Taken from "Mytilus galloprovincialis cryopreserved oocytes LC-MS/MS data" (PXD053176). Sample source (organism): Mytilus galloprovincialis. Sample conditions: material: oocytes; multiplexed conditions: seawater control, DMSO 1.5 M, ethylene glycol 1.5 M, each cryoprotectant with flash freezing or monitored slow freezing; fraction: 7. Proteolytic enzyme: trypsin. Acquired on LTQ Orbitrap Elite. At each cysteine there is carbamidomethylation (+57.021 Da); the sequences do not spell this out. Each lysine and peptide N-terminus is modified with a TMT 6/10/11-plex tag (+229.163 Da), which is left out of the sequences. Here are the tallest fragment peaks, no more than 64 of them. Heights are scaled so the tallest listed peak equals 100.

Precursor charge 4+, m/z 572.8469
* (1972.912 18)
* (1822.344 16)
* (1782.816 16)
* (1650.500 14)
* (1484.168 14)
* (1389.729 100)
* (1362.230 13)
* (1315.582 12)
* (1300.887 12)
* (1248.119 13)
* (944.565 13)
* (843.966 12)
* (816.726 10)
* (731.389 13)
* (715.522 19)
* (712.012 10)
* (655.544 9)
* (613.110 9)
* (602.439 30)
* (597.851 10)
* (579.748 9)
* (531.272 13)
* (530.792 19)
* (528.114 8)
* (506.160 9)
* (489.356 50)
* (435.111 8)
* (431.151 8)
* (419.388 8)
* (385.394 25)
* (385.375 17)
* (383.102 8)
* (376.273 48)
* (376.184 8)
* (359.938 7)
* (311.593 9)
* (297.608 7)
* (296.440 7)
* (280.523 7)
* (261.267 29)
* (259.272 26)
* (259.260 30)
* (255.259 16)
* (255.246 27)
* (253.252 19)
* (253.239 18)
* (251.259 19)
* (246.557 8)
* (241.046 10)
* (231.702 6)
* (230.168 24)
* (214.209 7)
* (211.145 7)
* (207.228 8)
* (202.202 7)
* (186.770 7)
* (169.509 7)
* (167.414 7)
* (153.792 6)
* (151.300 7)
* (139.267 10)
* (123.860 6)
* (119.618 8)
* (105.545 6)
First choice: WDGKDITDALILIK
Conf.: 0.99
Alternative assignments: nothing close
Modified residues: only the fixed ones
Monoisotopic mass: 2287.3760 Da
Precursor mass error: -7.6 ppm
Bonds covered: 7 of 13
Organism: Mytilus galloprovincialis
Precursor neutral mass: 2287.358 Da
Assignments:
* (1972.912 18) = unassigned
* (1822.344 16) = unassigned
* (1782.816 16) = unassigned
* (1650.500 14) = unassigned
* (1484.168 14) = unassigned
* (1389.729 100) = b8
* (1362.230 13) = unassigned
* (1315.582 12) = unassigned
* (1300.887 12) = unassigned
* (1248.119 13) = unassigned
* (944.565 13) = unassigned
* (843.966 12) = b11++
* (816.726 10) = unassigned
* (731.389 13) = unassigned
* (715.522 19) = y4
* (712.012 10) = unassigned
* (655.544 9) = unassigned
* (613.110 9) = unassigned
* (602.439 30) = y3
* (597.851 10) = unassigned
* (579.748 9) = unassigned
* (531.272 13) = b2
* (530.792 19) = b5++
* (528.114 8) = unassigned
* (506.160 9) = unassigned
* (489.356 50) = y2
* (435.111 8) = unassigned
* (431.151 8) = unassigned
* (419.388 8) = unassigned
* (385.394 25) = unassigned
* (385.375 17) = unassigned
* (383.102 8) = unassigned
* (376.273 48) = y1
* (376.184 8) = unassigned
* (359.938 7) = unassigned
* (311.593 9) = unassigned
* (297.608 7) = unassigned
* (296.440 7) = unassigned
* (280.523 7) = unassigned
* (261.267 29) = unassigned
* (259.272 26) = unassigned
* (259.260 30) = unassigned
* (255.259 16) = unassigned
* (255.246 27) = unassigned
* (253.252 19) = unassigned
* (253.239 18) = unassigned
* (251.259 19) = unassigned
* (246.557 8) = unassigned
* (241.046 10) = unassigned
* (231.702 6) = unassigned
* (230.168 24) = whole tag
* (214.209 7) = unassigned
* (211.145 7) = unassigned
* (207.228 8) = unassigned
* (202.202 7) = unassigned
* (186.770 7) = unassigned
* (169.509 7) = unassigned
* (167.414 7) = unassigned
* (153.792 6) = unassigned
* (151.300 7) = unassigned
* (139.267 10) = unassigned
* (123.860 6) = unassigned
* (119.618 8) = unassigned
* (105.545 6) = unassigned